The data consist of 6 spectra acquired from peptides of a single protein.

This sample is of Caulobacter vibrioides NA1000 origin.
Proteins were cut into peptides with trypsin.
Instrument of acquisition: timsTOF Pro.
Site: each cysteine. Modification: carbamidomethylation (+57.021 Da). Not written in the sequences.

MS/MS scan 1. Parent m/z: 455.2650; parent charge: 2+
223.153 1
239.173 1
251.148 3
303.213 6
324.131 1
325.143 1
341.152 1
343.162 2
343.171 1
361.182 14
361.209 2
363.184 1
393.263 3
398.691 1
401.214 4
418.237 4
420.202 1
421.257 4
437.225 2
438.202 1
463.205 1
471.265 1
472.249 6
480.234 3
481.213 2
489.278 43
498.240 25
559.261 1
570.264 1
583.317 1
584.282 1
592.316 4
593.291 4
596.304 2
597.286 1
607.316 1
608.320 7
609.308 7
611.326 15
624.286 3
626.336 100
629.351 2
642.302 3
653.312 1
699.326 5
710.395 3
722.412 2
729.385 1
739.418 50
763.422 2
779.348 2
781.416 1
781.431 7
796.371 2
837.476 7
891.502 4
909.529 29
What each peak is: internal IH-CO 223.153, internal IH 251.148, y2 303.213, internal HAD 324.131, internal ADR 343.171, y6-H2O++ 361.209, a4 393.263, y3-NH3 401.214, y3 418.237, b4 421.257, y4-H2O 471.265, y4-NH3 472.249, internal HADR 480.234, y4 489.278, b6 607.316, y5-H2O 608.320, y5-NH3 609.308, y5 626.336, y6 739.418, b7 763.422, parent 909.529
Call: AVIHADRK, secure, 99%

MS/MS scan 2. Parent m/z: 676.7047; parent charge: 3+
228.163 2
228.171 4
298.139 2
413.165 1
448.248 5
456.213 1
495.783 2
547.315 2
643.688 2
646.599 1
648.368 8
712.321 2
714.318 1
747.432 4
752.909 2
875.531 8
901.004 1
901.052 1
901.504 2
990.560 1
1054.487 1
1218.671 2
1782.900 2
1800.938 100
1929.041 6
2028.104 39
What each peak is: b2 228.171, internal PEA 298.139, internal PEAD 413.165, y4 448.248, y9++ 495.783, y5 547.315, y6 648.368, y7 747.432, y8 875.531, y9 990.560, y11 1218.671, y17 1800.938, y18 1929.041, parent 2028.104
Call: VKPEADAVEVDKVTVTATR, secure, 99%

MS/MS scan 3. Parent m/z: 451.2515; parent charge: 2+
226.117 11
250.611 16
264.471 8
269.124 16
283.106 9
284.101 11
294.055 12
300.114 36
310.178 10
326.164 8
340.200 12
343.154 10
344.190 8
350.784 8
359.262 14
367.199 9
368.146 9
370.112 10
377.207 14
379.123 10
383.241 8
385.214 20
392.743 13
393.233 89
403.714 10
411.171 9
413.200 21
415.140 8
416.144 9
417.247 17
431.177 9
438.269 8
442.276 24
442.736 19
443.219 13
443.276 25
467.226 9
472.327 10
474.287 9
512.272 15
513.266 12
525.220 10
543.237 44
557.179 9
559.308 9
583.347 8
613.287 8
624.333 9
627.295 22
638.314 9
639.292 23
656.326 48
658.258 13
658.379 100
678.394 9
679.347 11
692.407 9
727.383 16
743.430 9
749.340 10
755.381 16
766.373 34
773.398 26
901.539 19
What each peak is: b2-H2O 226.117, y3 359.262, internal PSDI 413.200, internal DPSD 415.140, parent-NH3++ 442.736, y4 474.287, b5-H2O 525.220, b5 543.237, b6-H2O 638.314, b6-NH3 639.292, b6 656.326, y6 658.379, b7 755.381, y7 773.398
Call: KDPSDIVK, secure, 99%

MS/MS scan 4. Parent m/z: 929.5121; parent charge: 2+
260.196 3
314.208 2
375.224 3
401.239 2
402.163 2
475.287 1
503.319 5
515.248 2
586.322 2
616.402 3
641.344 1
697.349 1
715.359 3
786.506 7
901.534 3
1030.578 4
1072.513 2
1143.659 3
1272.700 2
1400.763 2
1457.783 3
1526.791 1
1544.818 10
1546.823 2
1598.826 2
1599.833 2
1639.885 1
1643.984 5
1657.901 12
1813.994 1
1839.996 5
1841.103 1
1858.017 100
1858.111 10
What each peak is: y2 260.196, b3 314.208, y3 375.224, b4 401.239, internal SGQE 402.163, y4 503.319, b6 586.322, y5 616.402, b7-H2O 697.349, b7 715.359, y7 786.506, y8 901.534, y9 1030.578, b10 1072.513, y10 1143.659, y11 1272.700, y12 1400.763, y13 1457.783, y14 1544.818, b15 1598.826, b15 isotope 1599.833, y15-H2O 1639.885, y15 1657.901, parent 1858.017
Call: TVISGQEIEDGLIKDIK, secure, 99%

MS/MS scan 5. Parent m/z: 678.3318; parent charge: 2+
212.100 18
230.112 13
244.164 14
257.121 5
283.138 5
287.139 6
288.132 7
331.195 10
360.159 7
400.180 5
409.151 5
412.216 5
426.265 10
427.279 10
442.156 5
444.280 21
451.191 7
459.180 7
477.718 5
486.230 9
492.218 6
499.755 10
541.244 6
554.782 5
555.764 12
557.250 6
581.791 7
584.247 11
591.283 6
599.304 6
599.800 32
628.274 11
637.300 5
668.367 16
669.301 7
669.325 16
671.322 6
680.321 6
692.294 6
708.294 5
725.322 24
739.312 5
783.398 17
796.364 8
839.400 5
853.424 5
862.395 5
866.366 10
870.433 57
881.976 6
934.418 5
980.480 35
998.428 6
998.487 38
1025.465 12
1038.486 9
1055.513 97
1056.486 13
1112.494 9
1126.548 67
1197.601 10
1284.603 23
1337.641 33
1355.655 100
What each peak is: b3-H2O 212.100, b3 230.112, y2 244.164, b4-H2O 283.138, y3 331.195, y4-H2O 426.265, y4 444.280, b6 486.230, y9++ 499.755, y11-H2O++ 554.782, y12++ 599.304, y6 668.367, parent-H2O++ 669.325, y7 783.398, y8 870.433, y9-H2O 980.480, y9 998.487, b11 1025.465, y10-NH3 1038.486, y10 1055.513, b12 1112.494, y11 1126.548, y12 1197.601, y13 1284.603, parent 1355.655
Call: ASAAGQSDSHLSPK, secure, 99%

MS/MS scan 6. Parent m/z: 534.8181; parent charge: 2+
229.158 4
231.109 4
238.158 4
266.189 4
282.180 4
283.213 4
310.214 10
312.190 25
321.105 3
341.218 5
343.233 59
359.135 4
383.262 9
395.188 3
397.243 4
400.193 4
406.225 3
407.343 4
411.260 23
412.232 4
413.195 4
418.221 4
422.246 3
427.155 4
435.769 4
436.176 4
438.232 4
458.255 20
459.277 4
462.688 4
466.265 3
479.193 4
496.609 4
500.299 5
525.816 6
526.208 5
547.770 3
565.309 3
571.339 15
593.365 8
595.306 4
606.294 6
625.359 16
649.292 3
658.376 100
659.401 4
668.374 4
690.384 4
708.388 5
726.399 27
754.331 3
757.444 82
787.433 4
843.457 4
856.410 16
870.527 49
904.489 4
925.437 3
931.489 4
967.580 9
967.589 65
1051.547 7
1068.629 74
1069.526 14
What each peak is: internal PLV 310.214, b3 312.190, y3 343.233, a4 383.262, internal PLVS 397.243, b4 411.260, y8++ 435.769, y4 458.255, parent-H2O++ 525.816, y5 571.339, b6-H2O 593.365, y6 658.376, b7-H2O 708.388, b7 726.399, y7 757.444, y8 870.527, y9 967.580, parent 1068.629
Call: TPLVSIDPVK, secure, 99%

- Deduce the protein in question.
  TonB-dependent outer membrane channel HutA (hutA, A0A0H3CA06).

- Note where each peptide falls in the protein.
  VKPEADAVEVDKVTVTATR (27-45), TVISGQEIEDGLIKDIK (58-74), KDPSDIVK (176-183), ASAAGQSDSHLSPK (459-472), TPLVSIDPVK (616-625), AVIHADRK (644-651).

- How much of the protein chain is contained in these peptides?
  The covered part amounts to 76 of 733 residues (10%).